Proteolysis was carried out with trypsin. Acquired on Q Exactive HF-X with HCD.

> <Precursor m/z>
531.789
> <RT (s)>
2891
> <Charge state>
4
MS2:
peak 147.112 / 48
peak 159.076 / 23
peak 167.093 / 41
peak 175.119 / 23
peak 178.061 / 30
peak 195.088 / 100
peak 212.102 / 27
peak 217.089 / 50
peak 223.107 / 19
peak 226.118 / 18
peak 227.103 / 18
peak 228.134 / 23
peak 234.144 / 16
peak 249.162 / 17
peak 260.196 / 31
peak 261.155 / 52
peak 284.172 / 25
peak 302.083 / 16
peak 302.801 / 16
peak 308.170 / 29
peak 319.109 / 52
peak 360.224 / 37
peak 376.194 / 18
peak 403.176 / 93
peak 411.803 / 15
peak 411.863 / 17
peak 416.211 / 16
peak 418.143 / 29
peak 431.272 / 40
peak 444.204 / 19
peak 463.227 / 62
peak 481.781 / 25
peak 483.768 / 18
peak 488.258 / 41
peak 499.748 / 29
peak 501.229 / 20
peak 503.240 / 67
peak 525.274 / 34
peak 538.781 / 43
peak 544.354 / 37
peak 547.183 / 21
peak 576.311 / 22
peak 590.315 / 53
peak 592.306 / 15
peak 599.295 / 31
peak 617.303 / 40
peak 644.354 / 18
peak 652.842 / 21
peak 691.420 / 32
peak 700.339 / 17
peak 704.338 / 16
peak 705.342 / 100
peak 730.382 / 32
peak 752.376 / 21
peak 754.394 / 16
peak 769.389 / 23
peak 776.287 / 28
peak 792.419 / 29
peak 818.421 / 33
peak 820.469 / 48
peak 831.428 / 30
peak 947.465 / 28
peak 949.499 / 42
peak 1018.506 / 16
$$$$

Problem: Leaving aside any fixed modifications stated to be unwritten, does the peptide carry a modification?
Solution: Modifications to report: none.

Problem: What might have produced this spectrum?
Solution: GHLAVERANQVEEFLQRK
Chance of being right: 99%

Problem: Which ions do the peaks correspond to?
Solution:
y1: 147.112
a2: 167.093
b2: 195.088
b3: 308.170
y3: 431.272
b10^2: 538.781
y4: 544.354
b12^2: 652.842
y5: 691.420
y6: 820.469
y7: 949.499

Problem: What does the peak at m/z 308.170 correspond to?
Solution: The ion b3 accounts for m/z 308.170: the first 3 residues (GHL), charge 1+.